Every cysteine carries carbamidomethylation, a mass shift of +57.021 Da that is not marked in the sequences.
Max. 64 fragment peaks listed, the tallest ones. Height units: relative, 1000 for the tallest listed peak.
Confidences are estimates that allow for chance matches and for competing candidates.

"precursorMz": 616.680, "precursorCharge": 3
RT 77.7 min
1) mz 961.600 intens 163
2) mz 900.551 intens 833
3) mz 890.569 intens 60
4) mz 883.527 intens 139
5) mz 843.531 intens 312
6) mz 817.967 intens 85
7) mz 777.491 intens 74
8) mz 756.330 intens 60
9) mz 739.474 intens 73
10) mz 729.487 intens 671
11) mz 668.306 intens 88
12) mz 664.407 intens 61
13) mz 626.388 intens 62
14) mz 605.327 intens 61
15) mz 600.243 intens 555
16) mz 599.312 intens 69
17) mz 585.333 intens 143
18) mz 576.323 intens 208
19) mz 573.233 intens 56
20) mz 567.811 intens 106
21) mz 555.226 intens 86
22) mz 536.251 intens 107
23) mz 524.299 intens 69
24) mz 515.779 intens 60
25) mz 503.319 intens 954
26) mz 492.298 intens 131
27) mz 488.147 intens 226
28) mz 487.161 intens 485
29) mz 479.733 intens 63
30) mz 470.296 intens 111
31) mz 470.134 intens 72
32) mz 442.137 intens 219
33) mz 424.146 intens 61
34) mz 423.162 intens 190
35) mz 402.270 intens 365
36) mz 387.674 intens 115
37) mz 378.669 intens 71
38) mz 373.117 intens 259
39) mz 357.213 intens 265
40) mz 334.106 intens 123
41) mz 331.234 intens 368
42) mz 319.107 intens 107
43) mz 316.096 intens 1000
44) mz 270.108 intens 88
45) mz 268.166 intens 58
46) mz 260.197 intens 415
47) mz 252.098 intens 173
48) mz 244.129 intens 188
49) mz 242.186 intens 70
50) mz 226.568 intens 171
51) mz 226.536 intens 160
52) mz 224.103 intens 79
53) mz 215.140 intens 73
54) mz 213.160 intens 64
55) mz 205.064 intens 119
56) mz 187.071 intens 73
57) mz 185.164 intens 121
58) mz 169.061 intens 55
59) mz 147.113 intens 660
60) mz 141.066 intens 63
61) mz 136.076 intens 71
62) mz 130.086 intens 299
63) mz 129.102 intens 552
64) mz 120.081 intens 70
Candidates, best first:
- KDYEHTIALLKEFLK (0.99)
PTMs: none
Elemental formula: C87H138N20O24
Calculated mass: 1847.0193 Da
Protein: Peptidase family protein (Ferpe_1344, H9UD28)
Position in protein: 317-331
Neutral mass: 1847.018 Da
Stretches of unproven order: K1-D2, Y3-T6, K11-F13
What each peak is:
y1	147.113
y2	260.197
y5	664.407
y6	777.491
y7	890.569
y8	961.600
b2	244.129
b6^2+	387.674
b8^2+	479.733
y1-H2O	129.102
y1-NH3	130.086
y2-H2O	242.186
b6-H2O	756.330
b6-H2O^2+	378.669
immonium F	120.081
immonium Y	136.076
Likely co-fragmented peptide: EGM[Oxidation]GNIITAALK, charge 2, m/z 617.33; its peaks: b2 187.071, y3 331.234, b3 334.106, y4 402.270, y5 503.319, y7 729.487, y8 843.531, y9 900.551

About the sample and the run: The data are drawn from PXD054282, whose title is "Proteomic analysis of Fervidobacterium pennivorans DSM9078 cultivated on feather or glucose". The sample derives from Fervidobacterium pennivorans DSM 9078. Digestion protease: trypsin. MS instrument: Orbitrap Exploris 480.